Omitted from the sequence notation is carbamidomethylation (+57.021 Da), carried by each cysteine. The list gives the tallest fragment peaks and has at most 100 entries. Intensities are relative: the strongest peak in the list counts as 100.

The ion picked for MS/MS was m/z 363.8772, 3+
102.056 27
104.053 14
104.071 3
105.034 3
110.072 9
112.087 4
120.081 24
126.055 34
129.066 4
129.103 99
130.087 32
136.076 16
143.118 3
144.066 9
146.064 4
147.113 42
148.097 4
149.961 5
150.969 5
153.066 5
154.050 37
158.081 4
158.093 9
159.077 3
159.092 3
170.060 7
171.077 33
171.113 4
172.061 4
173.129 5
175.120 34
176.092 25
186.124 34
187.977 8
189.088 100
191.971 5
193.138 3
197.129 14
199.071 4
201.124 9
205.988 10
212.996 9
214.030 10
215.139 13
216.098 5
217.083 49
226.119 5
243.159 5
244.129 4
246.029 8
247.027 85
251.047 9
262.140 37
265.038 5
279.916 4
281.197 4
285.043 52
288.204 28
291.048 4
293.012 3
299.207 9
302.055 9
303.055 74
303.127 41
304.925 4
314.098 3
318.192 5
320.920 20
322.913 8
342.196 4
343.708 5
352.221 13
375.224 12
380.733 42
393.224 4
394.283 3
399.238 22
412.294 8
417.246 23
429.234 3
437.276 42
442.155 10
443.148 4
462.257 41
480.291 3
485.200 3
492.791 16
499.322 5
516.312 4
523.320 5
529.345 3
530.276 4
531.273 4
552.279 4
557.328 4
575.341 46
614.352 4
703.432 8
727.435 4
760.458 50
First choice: SELGKLSLDK
Confidence in the match: 99%
Modified residues: none; Chemical formula: C47H84N12O17; Monoisotopic mass: 1088.6077 Da; Matched intensity: 43%; Organism: Homo sapiens; Order not fixed by the main ion series: S1-E2
Labelled peaks:
ion	m/z
a2	189.088
y1-H2O	129.103
y7	760.458
b2	217.083
y5	575.341
y1	147.113
y7 2+	380.733
y8 2+	437.276
y4	462.257
y2	262.140
y1-NH3	130.087
Imm-E	102.056
y9-H2O 2+	492.791
y6 2+	352.221
y3	375.224
internal-LGK	299.207
internal-LGKL	412.294
y6	703.432
y6-NH3 2+	343.708
b2-H2O	199.071
y2-H2O	244.129
y5-H2O	557.328
internal-LSLD	429.234

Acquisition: The sample material stems from Homo sapiens. Sample conditions: material: colorectal tissue, microdissected cells (FFPE); clinical group: adenoma. Proteins were subjected to digestion with trypsin. Fragmentation by HCD.